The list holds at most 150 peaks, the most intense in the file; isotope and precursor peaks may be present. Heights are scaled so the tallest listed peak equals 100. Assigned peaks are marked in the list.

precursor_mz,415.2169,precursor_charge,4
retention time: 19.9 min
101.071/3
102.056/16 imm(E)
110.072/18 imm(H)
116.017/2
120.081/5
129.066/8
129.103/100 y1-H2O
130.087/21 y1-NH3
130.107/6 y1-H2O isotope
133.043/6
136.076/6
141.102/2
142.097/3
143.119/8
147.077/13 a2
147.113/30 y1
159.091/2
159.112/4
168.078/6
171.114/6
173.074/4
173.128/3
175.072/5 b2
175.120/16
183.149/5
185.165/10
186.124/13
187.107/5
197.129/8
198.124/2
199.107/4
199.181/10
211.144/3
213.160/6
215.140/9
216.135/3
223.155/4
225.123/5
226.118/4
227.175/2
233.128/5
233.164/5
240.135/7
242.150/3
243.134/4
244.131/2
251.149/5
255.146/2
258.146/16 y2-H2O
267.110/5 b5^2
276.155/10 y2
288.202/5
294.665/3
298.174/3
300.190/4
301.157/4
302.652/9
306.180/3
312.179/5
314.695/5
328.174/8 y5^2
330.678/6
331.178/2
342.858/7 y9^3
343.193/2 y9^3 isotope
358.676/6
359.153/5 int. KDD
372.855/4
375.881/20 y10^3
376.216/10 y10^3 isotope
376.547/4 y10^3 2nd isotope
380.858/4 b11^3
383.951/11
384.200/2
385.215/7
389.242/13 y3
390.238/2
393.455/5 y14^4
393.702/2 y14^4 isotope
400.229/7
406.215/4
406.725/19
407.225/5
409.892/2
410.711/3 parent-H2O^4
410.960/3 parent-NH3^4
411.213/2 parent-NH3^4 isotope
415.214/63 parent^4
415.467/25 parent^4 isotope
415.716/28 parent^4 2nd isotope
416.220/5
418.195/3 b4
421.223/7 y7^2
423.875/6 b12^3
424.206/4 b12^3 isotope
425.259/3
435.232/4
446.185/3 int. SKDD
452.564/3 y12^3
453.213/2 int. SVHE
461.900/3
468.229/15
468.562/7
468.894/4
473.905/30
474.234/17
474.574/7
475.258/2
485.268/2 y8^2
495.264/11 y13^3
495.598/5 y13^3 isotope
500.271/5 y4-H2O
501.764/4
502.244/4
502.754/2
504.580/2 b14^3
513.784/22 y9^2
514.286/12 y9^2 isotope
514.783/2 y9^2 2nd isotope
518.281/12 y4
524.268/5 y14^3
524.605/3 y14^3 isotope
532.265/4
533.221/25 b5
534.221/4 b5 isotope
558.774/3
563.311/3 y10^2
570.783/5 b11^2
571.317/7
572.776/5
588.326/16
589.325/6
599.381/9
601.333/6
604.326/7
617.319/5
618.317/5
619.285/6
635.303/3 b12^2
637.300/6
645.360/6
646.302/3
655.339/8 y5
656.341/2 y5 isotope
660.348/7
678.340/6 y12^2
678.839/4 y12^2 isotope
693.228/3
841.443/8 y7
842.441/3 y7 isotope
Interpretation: SSKDDVGKSVHELEK
Probability correct: 99%
PTMs: none; Formula: C69H116N20O27; Mass error: +4.0 ppm; Explained intensity: 54%; Taxon: Homo sapiens; Stretches of unproven order: S9-V10

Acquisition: The sample was obtained from Homo sapiens. The sample: strain: HUVEC; material: endothelial cell lysate immunoprecipitate; treatment: VEGF; time: 30 min; extract: control IP (mouse IgG); method: nanoLC-MS/MS Q Exactive, label-free DDA. The method of fragmentation was HCD.